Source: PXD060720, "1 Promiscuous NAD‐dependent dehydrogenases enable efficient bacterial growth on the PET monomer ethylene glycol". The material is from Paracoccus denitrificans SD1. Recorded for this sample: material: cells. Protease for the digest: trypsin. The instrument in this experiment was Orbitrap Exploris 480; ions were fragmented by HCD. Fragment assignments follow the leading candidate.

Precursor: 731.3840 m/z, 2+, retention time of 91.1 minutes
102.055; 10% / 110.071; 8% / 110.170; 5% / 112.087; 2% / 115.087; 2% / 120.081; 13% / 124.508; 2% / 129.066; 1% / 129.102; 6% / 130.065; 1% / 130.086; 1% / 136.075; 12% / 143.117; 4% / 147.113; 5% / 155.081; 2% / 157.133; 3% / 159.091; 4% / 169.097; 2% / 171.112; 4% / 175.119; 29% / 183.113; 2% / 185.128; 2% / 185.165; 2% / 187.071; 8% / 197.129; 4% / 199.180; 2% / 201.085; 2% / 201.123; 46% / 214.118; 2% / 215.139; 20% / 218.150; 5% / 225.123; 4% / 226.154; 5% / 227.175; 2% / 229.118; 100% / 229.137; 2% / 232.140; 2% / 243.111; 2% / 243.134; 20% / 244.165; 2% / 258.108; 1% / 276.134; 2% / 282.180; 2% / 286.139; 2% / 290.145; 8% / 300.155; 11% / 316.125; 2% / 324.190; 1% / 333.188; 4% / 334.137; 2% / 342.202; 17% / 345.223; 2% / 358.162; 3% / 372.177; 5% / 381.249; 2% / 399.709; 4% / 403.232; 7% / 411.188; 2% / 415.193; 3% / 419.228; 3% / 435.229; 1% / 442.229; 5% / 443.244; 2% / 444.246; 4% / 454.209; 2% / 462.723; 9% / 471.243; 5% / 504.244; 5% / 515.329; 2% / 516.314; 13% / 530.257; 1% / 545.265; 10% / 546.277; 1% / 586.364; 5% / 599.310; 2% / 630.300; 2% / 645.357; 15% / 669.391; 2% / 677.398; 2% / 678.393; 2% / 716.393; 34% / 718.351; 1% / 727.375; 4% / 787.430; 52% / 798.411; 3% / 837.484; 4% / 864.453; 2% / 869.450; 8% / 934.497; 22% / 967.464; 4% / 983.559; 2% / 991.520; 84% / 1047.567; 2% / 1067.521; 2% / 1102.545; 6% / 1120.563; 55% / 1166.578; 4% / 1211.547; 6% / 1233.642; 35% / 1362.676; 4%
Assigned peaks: 175.119 (y1) | 290.145 (y2) | 403.232 (y3) | 516.314 (y4) | 645.357 (y5) | 716.393 (y6) | 787.430 (y7) | 934.497 (y8) | 991.520 (y9) | 1120.563 (y10) | 1233.642 (y11) | 229.118 (b2) | 342.202 (b3) | 471.243 (b4) | 1102.545 (y10-H2O) | 324.190 (b3-H2O) | 201.123 (a2) | 187.071 (internal EG) | 199.180 (internal LI-CO) | 201.085 (internal AE) | 215.139 (internal EL-CO) | 225.123 (internal EL-H2O) | 227.175 (internal LI) | 243.134 (internal EL) | 276.134 (internal GFA) | 300.155 (internal LEG) | 334.137 (internal EGF) | 372.177 (internal ELE) | 102.055 (E immonium) | 112.087 (R-NH3 immonium) | 120.081 (F immonium)
Best match: VELEGFAAELIDR, very strong, 99%
Mods: none; Formula: C65H104N16O22; Error: +1.6 ppm; Explained intensity: 74%; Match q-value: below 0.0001; Protein match: Transcription-repair-coupling factor (mfd, A1B8N3); Position in protein: 1039-1051; Organism: Paracoccus denitrificans